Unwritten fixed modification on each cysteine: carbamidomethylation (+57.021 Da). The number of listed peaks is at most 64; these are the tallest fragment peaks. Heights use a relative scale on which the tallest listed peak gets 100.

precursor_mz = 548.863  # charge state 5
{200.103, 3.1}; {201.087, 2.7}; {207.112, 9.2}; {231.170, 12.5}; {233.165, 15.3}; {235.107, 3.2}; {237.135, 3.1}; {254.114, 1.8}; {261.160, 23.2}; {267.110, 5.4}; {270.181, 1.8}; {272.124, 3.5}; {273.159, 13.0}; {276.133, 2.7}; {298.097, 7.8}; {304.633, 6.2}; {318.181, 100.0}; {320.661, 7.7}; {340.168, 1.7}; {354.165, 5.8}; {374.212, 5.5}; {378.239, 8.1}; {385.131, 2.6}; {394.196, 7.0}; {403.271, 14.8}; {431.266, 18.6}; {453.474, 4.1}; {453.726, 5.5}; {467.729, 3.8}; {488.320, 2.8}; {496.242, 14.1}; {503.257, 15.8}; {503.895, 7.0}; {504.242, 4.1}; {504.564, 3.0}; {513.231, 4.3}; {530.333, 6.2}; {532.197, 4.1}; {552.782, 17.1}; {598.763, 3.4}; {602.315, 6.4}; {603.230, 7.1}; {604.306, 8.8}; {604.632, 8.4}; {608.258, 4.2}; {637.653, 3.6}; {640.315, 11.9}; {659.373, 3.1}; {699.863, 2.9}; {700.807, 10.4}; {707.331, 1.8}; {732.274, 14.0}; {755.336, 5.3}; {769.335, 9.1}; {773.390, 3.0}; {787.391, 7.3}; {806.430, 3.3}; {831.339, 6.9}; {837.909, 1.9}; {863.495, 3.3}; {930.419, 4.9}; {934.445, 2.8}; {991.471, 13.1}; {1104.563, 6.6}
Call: HCSFAEVVHEFGHVIGFFHEQAR (0.99)
Modified residues: only the fixed ones | Chemical formula: C125H174N36O33S | Theoretical neutral mass: 2739.2765 Da | Bonds covered: 17 of 22 | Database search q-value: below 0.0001 | Source protein: Metalloendopeptidase (NEMVEDRAFT_v1g1679, A7SYW4) | Neutral mass: 2739.279 Da | Order not shown by the fragments: H1-C2, H9-E10, F11-G12, Q21-R23
Marked peaks: 374.212 [y3], 503.257 [y4], 640.315 [y5], 320.661 [y5^2], 787.391 [y6], 394.196 [y6^2], 934.445 [y7], 467.729 [y7^2], 991.471 [y8], 496.242 [y8^2], 1104.563 [y9], 552.782 [y9^2], 602.315 [y10^2], 604.306 [y15^3], 298.097 [b2], 385.131 [b3], 532.197 [b4], 603.230 [b5], 732.274 [b6], 831.339 [b7], 930.419 [b8], 598.763 [b10^2], 700.807 [b12^2], 769.335 [b13^2], 513.231 [b13^3], 270.181 [internal VIG], 318.181 [internal IGF]

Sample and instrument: The sample was prepared from Nematostella vectensis. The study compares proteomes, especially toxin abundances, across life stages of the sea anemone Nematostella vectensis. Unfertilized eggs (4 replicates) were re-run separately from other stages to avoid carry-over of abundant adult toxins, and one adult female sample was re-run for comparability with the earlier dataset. Protein cleavage by trypsin. MS instrument: Q Exactive | fragmentation: HCD.